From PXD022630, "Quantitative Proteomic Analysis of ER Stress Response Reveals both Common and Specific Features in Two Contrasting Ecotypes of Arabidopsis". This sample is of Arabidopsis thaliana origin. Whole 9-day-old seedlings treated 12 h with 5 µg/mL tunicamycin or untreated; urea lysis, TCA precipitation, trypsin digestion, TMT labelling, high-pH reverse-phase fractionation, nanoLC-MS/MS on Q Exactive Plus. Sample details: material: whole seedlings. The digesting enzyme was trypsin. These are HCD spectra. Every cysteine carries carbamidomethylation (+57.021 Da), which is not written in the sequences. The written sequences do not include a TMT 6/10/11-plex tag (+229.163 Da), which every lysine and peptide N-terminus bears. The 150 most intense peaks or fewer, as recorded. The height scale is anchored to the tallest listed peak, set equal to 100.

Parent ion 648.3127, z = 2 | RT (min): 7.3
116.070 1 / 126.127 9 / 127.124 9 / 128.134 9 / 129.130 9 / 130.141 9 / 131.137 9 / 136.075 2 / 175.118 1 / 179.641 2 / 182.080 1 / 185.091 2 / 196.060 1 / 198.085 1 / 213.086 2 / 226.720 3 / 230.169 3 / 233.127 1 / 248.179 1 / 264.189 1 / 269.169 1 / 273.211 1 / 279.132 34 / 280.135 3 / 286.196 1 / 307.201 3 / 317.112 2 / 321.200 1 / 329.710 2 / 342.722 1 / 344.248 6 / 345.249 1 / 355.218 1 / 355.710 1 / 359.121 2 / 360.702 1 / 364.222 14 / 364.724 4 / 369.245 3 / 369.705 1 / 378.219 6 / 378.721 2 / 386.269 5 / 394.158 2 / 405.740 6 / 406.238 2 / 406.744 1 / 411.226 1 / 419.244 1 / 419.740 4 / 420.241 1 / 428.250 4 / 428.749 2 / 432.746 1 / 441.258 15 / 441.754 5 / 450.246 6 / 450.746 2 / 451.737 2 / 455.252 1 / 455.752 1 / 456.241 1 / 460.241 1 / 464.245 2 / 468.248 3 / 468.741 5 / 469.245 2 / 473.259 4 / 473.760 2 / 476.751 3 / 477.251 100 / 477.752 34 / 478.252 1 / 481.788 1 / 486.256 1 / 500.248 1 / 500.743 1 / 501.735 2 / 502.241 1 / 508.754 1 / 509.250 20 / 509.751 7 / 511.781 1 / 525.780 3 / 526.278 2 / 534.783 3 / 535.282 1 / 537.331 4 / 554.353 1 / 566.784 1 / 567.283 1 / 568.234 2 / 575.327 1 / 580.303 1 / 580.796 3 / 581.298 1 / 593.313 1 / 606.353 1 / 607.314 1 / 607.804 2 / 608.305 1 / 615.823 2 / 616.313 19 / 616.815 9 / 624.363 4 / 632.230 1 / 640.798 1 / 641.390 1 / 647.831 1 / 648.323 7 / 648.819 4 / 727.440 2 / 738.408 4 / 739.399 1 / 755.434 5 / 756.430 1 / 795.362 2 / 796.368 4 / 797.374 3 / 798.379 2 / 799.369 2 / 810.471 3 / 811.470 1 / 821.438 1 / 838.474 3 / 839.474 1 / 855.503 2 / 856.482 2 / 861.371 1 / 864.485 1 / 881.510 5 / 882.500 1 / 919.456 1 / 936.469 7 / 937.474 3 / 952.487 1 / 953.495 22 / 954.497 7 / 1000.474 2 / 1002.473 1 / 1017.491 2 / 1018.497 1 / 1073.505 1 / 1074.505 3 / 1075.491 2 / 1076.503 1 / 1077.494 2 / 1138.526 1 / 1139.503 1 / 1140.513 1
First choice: RPASNM[Oxidation]DPY [secure, 99%]
Modified residues: oxidation on M6 | Calculated monoisotopic mass: 1294.6179 Da | Error: -5.4 ppm | Explained intensity: 39% | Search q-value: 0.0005
Marked peaks:
* 126.127 = reporter
* 127.124 = reporter
* 128.134 = reporter
* 129.130 = reporter
* 130.141 = reporter
* 131.137 = reporter
* 136.075 = imm. Y
* 182.080 = y1
* 230.169 = intact tag
* 279.132 = y2
* 280.135 = y2 isotope
* 321.200 = b4²⁺
* 369.705 = b5-NH3²⁺
* 378.219 = b5²⁺
* 378.721 = b5²⁺ isotope
* 386.269 = b1
* 394.158 = y3
* 451.737 = b6²⁺
* 500.248 = b7-H2O²⁺
* 500.743 = b7-H2O²⁺ isotope
* 509.250 = b7²⁺
* 509.751 = b7²⁺ isotope
* 537.331 = b3-NH3
* 554.353 = b3
* 616.313 = precursor-CH4SO²⁺
* 616.815 = precursor-CH4SO²⁺ isotope
* 624.363 = b4-NH3
* 632.230 = internal-PASNM[Oxidation]D
* 641.390 = b4
* 727.440 = a5
* 738.408 = b5-NH3
* 739.399 = b5-NH3 isotope
* 755.434 = b5
* 756.430 = b5 isotope
* 838.474 = b6-CH4SO
* 839.474 = b6-CH4SO isotope
* 953.495 = b7-CH4SO
* 954.497 = b7-CH4SO isotope
* 1000.474 = b7-NH3
* 1017.491 = b7
* 1018.497 = b7 isotope